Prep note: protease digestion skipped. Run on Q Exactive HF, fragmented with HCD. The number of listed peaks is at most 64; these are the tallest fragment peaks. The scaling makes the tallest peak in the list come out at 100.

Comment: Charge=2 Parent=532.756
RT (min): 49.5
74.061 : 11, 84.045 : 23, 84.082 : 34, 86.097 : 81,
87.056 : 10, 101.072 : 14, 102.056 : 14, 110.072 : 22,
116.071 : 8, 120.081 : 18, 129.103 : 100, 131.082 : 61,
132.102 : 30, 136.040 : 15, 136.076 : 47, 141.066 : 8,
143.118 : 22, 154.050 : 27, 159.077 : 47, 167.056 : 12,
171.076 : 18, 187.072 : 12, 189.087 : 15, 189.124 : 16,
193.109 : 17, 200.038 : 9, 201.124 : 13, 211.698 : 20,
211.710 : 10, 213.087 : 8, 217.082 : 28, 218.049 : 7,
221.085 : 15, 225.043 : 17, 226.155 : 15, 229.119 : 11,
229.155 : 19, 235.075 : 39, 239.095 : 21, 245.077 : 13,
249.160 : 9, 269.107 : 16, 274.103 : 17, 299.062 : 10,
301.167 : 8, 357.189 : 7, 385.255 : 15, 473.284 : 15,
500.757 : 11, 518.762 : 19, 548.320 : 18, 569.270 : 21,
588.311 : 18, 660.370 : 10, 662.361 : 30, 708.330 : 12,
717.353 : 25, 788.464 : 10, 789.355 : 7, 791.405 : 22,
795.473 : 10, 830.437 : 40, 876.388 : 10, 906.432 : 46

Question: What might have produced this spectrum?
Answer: {"SADENYRPL": "99%"}

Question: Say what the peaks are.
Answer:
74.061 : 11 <?>, 84.045 : 23 <immonium E-H2O>, 84.082 : 34 <?>, 86.097 : 81 <immonium L/I>,
87.056 : 10 <immonium N>, 101.072 : 14 <?>, 102.056 : 14 <immonium E>, 110.072 : 22 <?>,
116.071 : 8 <?>, 120.081 : 18 <?>, 129.103 : 100 <?>, 131.082 : 61 <a2>,
132.102 : 30 <y1>, 136.040 : 15 <?>, 136.076 : 47 <immonium Y>, 141.066 : 8 <b2-H2O>,
143.118 : 22 <?>, 154.050 : 27 <?>, 159.077 : 47 <b2>, 167.056 : 12 <?>,
171.076 : 18 <?>, 187.072 : 12 <?>, 189.087 : 15 <?>, 189.124 : 16 <?>,
193.109 : 17 <?>, 200.038 : 9 <?>, 201.124 : 13 <?>, 211.698 : 20 <?>,
211.710 : 10 <?>, 213.087 : 8 <?>, 217.082 : 28 <?>, 218.049 : 7 <?>,
221.085 : 15 <?>, 225.043 : 17 <?>, 226.155 : 15 <?>, 229.119 : 11 <?>,
229.155 : 19 <y2>, 235.075 : 39 <?>, 239.095 : 21 <?>, 245.077 : 13 <?>,
249.160 : 9 <?>, 269.107 : 16 <?>, 274.103 : 17 <b3>, 299.062 : 10 <?>,
301.167 : 8 <?>, 357.189 : 7 <?>, 385.255 : 15 <y3>, 473.284 : 15 <?>,
500.757 : 11 <?>, 518.762 : 19 <?>, 548.320 : 18 <y4>, 569.270 : 21 <?>,
588.311 : 18 <?>, 660.370 : 10 <?>, 662.361 : 30 <y5>, 708.330 : 12 <?>,
717.353 : 25 <?>, 788.464 : 10 <?>, 789.355 : 7 <?>, 791.405 : 22 <y6>,
795.473 : 10 <?>, 830.437 : 40 <?>, 876.388 : 10 <?>, 906.432 : 46 <y7>

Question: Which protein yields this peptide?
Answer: Pericentriolar material 1 protein (PCM1, Q15154), residues 960 to 968.

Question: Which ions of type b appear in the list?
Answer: b2 and b3.